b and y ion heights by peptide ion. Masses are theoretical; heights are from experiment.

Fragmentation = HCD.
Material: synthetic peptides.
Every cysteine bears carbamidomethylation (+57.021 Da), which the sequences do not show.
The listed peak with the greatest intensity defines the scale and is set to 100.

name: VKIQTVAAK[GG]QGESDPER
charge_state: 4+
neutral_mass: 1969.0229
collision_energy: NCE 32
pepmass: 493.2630
ms2:
  175.119: 12  # y1
  201.111: 10  # y3^2
  228.171: 5  # b2
  258.624: 1  # y4^2
  285.684: 6  # b5^2
  304.162: 4  # y2
  341.255: 2  # b3
  401.214: 100  # y3
  469.313: 4  # b4
  516.241: 8  # y4
  570.361: 23  # b5
  580.271: 21  # y9^2
  603.273: 29  # y5
  615.789: 7  # y10^2
  651.308: 15  # y11^2
  669.429: 6  # b6
  732.316: 6  # y6
  740.466: 3  # b7
  789.337: 47  # y7
  811.504: 2  # b8
  917.396: 34  # y8
  1159.534: 3  # y9

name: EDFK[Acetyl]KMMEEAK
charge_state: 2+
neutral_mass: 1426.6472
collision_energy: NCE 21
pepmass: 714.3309
ms2:
  147.113: 12  # y1
  218.150: 38  # y2
  245.077: 3  # b2
  347.193: 11  # y3
  476.235: 3  # y4
  518.762: 9  # y8^2
  562.251: 11  # b4
  592.296: 100  # y9^2
  607.276: 15  # y5
  641.278: 7  # b10^2
  649.810: 28  # y10^2
  690.346: 3  # b5
  738.316: 25  # y6
  821.386: 4  # b6
  866.411: 28  # y7
  952.427: 7  # b7
  1081.469: 12  # b8
  1210.512: 33  # b9
  1281.549: 16  # b10

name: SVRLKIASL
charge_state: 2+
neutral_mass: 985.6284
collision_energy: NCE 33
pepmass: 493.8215
ms2:
  132.102: 38  # y1
  187.108: 9  # b2
  219.134: 100  # y2
  290.171: 10  # y3
  292.698: 5  # b5^2
  343.209: 21  # b3
  349.240: 21  # b6^2
  384.758: 46  # b7^2
  400.771: 2  # y7^2
  403.255: 2  # y4
  428.274: 36  # b8^2
  456.293: 14  # b4
  531.350: 3  # y5
  584.388: 85  # b5
  644.434: 3  # y6
  697.472: 51  # b6
  768.509: 55  # b7
  800.535: 5  # y7
  855.541: 7  # b8

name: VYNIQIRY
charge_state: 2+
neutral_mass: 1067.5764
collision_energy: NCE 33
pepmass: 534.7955
ms2:
  182.081: 33  # y1
  263.139: 22  # b2
  338.182: 7  # y2
  377.182: 15  # b3
  451.266: 15  # y3
  579.325: 41  # y4
  692.409: 30  # y5
  806.452: 100  # y6
  969.515: 26  # y7

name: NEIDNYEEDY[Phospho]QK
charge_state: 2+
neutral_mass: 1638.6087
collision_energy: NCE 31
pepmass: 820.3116
ms2:
  147.113: 14  # y1
  244.093: 100  # b2
  357.177: 22  # b3
  472.204: 4  # b4
  518.201: 18  # y3
  633.228: 33  # y4
  762.271: 28  # y5
  891.313: 31  # y6
  1054.376: 24  # y7
  1168.419: 22  # y8
  1283.446: 62  # y9
  1396.530: 26  # y10

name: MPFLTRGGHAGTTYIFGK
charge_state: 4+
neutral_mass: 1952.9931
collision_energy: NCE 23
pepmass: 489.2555
ms2:
  147.113: 2  # y1
  204.134: 2  # y2
  351.203: 5  # y3
  464.287: 4  # y4
  489.253: 46  # b4
  499.255: 2  # b9^2
  575.974: 11  # y16^3
  608.325: 100  # y17^3
  627.350: 3  # y5
  664.332: 1  # b13^2
  728.398: 2  # y6
  745.864: 2  # b14^2
  789.923: 5  # y15^2
  829.445: 1  # y7
  863.457: 2  # y16^2
  886.467: 2  # y8
  957.504: 1  # y9

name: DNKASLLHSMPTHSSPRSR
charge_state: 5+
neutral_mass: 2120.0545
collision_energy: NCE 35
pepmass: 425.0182
ms2:
  175.119: 23  # y1
  230.077: 8  # b2
  258.156: 7  # y4^2
  262.151: 6  # y2
  276.147: 30  # y7^3
  301.672: 8  # y5^2
  309.830: 2  # y8^3
  342.181: 33  # y9^3
  345.188: 89  # y6^2
  358.172: 3  # b3
  385.861: 2  # y10^3
  413.718: 84  # y7^2
  414.872: 3  # y11^3
  429.209: 6  # b4
  440.238: 8  # b8^2
  460.558: 58  # y12^3
  464.241: 29  # y8^2
  478.238: 1  # b13^3
  483.754: 12  # b9^2
  512.768: 100  # y9^2
  516.241: 7  # b5
  535.947: 3  # y14^3
  549.274: 2  # b10^2
  564.958: 8  # y15^3
  578.288: 22  # y10^2
  588.637: 5  # y16^3
  602.337: 4  # y5
  621.804: 51  # y11^2
  629.325: 6  # b6
  631.336: 1  # y17^3
  669.350: 2  # y18^3
  689.369: 6  # y6
  690.333: 13  # y12^2
  742.409: 2  # b7
  746.875: 3  # y13^2
  1024.528: 1  # y9

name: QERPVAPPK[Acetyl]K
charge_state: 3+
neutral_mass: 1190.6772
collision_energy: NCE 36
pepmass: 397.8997
ms2:
  147.113: 14  # y1
  256.166: 18  # y4^2
  317.218: 45  # y2
  414.210: 8  # b3
  414.271: 100  # y3
  467.795: 2  # y8^2
  511.324: 76  # y4
  610.331: 4  # b5
  681.368: 10  # b6
  875.473: 10  # b8

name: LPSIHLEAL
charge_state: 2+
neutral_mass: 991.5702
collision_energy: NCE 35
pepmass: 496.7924
ms2:
  132.102: 97  # y1
  203.139: 73  # y2
  211.144: 20  # b2
  274.663: 27  # b5^2
  298.176: 10  # b3
  331.205: 6  # b6^2
  332.182: 4  # y3
  395.727: 25  # b7^2
  411.260: 3  # b4
  431.245: 19  # b8^2
  440.250: 100  # y8^2
  445.266: 4  # y4
  548.319: 96  # b5
  582.325: 40  # y5
  661.403: 13  # b6
  695.409: 10  # y6
  782.441: 39  # y7
  790.446: 22  # b7
  861.483: 22  # b8
  879.493: 64  # y8

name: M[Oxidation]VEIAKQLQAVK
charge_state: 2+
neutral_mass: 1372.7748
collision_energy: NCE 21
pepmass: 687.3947
ms2:
  147.113: 67  # y1
  246.181: 29  # y2
  247.111: 25  # b2
  317.218: 38  # y3
  376.154: 68  # b3
  489.238: 38  # b4
  560.275: 41  # b5
  564.343: 69  # y10^2
  564.808: 78  # b10^2
  614.342: 67  # b11^2
  814.515: 33  # y7
  885.552: 100  # y8
  998.636: 29  # y9
  1057.571: 33  # b9
  1127.678: 40  # y10
  1128.608: 42  # b10
  1227.677: 54  # b11

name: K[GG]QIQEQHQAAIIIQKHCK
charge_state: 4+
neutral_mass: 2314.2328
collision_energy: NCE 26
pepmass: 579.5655
ms2:
  147.113: 17  # y1
  307.143: 16  # y2
  371.204: 27  # b2
  407.224: 16  # y6^2
  444.202: 34  # y3
  463.766: 12  # y7^2
  482.938: 27  # y12^3
  484.288: 12  # b3
  503.757: 23  # b7^2
  525.624: 18  # y13^3
  555.826: 7  # y9^2
  567.786: 29  # b8^2
  572.297: 35  # y4
  591.345: 35  # y10^2
  603.305: 10  # b9^2
  611.325: 13  # y15^3
  612.346: 10  # b4
  638.823: 59  # b10^2
  649.019: 100  # y16^3
  655.374: 27  # y11^2
  691.706: 17  # y17^3
  695.365: 82  # b11^2
  700.356: 58  # y5
  723.904: 39  # y12^2
  741.389: 22  # b5
  751.907: 46  # b12^2
  808.449: 14  # b13^2
  813.440: 53  # y6
  852.454: 11  # y14^2
  869.448: 12  # b6
  926.524: 12  # y7

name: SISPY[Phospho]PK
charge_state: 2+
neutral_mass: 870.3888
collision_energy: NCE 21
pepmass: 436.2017
ms2:
  147.113: 2  # y1
  201.123: 32  # b2
  244.166: 1  # y2
  288.155: 8  # b3
  292.628: 1  # y4^2
  336.144: 17  # y5^2
  487.195: 1  # y3
  584.248: 23  # y4
  671.280: 100  # y5